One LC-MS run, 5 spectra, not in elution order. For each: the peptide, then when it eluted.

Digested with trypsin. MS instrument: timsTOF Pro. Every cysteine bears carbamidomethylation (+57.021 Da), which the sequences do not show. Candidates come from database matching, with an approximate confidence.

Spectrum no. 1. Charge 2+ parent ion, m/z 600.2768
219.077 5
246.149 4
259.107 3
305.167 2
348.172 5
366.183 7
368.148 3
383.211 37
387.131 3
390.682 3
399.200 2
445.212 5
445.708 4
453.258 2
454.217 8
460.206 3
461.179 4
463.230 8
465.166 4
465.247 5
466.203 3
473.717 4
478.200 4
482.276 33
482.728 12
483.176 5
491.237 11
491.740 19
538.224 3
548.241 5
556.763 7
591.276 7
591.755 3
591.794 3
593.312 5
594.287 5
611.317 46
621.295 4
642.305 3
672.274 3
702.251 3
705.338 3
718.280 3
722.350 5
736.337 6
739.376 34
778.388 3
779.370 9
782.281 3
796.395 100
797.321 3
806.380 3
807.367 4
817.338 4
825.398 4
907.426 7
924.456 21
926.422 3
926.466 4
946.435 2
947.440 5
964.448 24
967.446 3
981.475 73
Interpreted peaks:
246.149: y2 +AR
383.211: y3 +H
482.276: y4 +V
611.317: y5 +E
739.376: y6 +Q
796.395: y7 +G
924.456: y8 +Q
981.475: y9 +G
491.237: y9++
556.763: y10++ +M
219.077: b2 +SM
461.179: b5 +GQG
718.280: b7 +QE
817.338: b8 +V
366.183: y3-NH3
465.247: y4-NH3
593.312: y5-H2O
594.287: y5-NH3
722.350: y6-NH3
778.388: y7-H2O
779.370: y7-NH3
907.426: y8-NH3
454.217: y8-NH3++
964.448: y9-NH3
482.728: y9-NH3++
548.241: y10-NH3++
387.131: b4-NH3
591.276: p-H2O++
591.755: p-NH3++
First choice: SMGQGQEVHAR (firm)
Eluted at 7.3 min

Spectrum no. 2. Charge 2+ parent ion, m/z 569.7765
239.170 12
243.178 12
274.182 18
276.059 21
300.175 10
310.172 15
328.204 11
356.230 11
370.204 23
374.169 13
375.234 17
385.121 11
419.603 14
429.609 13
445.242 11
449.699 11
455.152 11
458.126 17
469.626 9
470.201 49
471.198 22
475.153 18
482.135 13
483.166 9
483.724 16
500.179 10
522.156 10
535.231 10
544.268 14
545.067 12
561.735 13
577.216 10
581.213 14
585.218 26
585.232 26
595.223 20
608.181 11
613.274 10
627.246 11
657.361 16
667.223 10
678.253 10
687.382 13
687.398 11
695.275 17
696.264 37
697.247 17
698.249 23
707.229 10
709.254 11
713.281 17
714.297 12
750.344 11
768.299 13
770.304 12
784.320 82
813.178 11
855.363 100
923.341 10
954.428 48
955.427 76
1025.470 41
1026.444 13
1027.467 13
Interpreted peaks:
310.172: y2 +YK
470.201: y3 +C
585.232: y4 +N(deam)
713.281: y5 +Q
784.320: y6 +A
855.363: y7 +A
954.428: y8 +V
1025.470: y9 +A
696.264: y5-NH3
370.204: int VAAQ
475.153: int AQN(deam)C
First choice: IAVAAQN(deam)CYK (firm)
Eluted at 11.0 min

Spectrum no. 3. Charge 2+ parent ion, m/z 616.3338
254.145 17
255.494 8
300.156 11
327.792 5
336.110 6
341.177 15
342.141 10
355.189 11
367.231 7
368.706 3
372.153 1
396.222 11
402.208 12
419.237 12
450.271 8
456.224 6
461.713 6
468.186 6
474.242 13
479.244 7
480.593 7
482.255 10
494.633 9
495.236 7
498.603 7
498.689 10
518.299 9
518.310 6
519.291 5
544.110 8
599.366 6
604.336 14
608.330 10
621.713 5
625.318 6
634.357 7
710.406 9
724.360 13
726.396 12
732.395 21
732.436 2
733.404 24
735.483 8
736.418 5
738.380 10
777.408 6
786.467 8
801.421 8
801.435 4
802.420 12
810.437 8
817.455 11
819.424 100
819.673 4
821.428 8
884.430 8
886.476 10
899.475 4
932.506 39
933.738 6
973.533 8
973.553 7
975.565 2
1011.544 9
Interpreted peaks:
419.237: y3 +PFR
518.310: y4 +V
732.395: y6 +DV
819.424: y7 +S
932.506: y8 +L
300.156: b3 +EGL
402.208: y3-NH3
801.421: y7-H2O
802.420: y7-NH3
482.255: b5-H2O
First choice: EGLLSDVVPFR (firm)
Eluted at 61.3 min

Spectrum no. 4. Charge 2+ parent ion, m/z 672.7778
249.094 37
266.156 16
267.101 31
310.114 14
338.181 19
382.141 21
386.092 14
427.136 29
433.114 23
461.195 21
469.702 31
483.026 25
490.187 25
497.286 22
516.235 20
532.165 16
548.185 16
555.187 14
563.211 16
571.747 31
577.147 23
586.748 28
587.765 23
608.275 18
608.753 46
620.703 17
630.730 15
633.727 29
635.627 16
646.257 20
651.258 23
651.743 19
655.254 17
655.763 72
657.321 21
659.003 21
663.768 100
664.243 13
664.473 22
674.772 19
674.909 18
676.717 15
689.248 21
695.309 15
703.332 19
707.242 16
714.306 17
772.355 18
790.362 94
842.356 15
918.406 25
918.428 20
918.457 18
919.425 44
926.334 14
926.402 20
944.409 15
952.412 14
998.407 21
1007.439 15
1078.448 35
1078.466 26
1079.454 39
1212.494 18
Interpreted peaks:
338.181: y2 +YR
703.332: y5 +TTY
790.362: y6 +S
918.428: y7 +Q
1078.466: y8 +C
608.275: y9++ +H
427.136: b3 +EHC
555.187: b4 +Q
772.355: y6-H2O
249.094: b2-H2O
663.768: p-H2O++
First choice: EHCQSTTYYR (firm)
Eluted at 13.6 min

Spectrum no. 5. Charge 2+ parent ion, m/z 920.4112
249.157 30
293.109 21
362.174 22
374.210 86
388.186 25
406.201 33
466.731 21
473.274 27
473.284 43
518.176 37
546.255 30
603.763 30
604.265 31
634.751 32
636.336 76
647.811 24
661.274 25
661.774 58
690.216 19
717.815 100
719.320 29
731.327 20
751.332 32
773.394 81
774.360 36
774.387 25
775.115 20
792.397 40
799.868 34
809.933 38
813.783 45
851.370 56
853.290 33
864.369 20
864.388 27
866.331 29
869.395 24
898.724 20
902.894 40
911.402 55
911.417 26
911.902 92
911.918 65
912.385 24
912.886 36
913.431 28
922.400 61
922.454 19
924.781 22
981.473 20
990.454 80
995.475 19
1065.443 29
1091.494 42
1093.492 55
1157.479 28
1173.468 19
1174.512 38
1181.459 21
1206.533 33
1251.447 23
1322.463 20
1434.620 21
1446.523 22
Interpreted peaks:
374.210: y4
473.284: y5 +V
636.336: y6 +Y
773.394: y7 +H
990.454: y9 +GC
1091.494: y10 +T
546.255: y10++
1206.533: y11 +D
603.763: y11++
661.274: y12++ +N(deam)
1434.620: y13 +L
717.815: y13++
774.360: y14++ +I
293.109: b2 +EY
406.201: b3 +I
388.186: b3-H2O
731.327: b6-H2O
911.417: p-H2O++
911.902: p-NH3++
518.176: int GCHY
604.265: y11++ M+1
First choice: EYILN(deam)DTGCHYVGAAR (firm)
Eluted at 29.2 min